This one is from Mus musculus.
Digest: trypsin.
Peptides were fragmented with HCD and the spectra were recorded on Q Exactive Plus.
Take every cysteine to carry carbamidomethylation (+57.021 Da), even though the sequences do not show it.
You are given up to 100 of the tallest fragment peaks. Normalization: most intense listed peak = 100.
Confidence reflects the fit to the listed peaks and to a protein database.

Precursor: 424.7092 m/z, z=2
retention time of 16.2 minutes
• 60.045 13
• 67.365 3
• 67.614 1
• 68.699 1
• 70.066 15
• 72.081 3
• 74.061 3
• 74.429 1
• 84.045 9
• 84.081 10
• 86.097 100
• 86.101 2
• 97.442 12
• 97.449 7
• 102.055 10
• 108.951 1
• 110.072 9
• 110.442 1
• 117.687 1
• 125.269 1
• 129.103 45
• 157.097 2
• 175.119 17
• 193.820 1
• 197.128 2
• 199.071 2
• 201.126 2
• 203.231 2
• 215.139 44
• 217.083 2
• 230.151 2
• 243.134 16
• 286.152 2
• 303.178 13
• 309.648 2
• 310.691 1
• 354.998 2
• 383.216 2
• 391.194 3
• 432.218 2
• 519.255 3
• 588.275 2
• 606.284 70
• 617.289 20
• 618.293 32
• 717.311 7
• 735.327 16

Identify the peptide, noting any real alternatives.
LESSEQR (prob. 0.99)

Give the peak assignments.
86.10  L/I immonium
606.28  y5
215.14  a2
175.12  y1
243.13  b2
735.33  y6
60.05  S immonium
303.18  y2
102.06  E immonium
84.05  E-H2O immonium
717.31  y6-H2O
519.26  y4
286.15  y2-NH3
199.07  int. ES-H2O
217.08  int. ES
588.28  y5-H2O
432.22  y3

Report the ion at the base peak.
m/z 86.097 corresponds to L/I immonium, i.e. the immonium ion of leucine or isoleucine.

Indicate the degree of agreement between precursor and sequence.
m/z calculated: 424.7091. Resulting error: +0.3 ppm.

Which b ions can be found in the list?
b2.